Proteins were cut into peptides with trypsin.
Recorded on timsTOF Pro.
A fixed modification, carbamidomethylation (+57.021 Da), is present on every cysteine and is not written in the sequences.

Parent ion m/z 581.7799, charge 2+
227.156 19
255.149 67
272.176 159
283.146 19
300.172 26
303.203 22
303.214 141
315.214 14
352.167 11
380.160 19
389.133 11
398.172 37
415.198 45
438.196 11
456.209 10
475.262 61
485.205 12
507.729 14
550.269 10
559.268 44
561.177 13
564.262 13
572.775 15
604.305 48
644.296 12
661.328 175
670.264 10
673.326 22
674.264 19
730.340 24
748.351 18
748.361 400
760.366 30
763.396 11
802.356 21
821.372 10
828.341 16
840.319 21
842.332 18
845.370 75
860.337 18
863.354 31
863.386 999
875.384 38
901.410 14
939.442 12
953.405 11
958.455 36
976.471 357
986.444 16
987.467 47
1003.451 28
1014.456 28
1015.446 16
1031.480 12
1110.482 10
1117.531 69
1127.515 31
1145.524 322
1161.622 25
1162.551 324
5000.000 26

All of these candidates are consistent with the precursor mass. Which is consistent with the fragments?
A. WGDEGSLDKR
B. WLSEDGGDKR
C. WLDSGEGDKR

WLDSGEGDKR, choice C. Matched b and y ions per candidate: 3 for A, 6 for B and 10 for C.

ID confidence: confident
Matched peaks: [(272.18, "a2"), (300.17, "b2"), (303.21, "y2"), (389.13, "int(DSGE)"), (415.20, "b3"), (475.26, "y4"), (572.78, "precursor-H2O++"), (604.31, "y5"), (644.30, "y6-NH3"), (661.33, "y6"), (748.36, "y7"), (842.33, "b8-H2O"), (845.37, "y8-H2O"), (860.34, "b8"), (863.39, "y8"), (958.46, "y9-H2O"), (976.47, "y9"), (1162.55, "precursor")]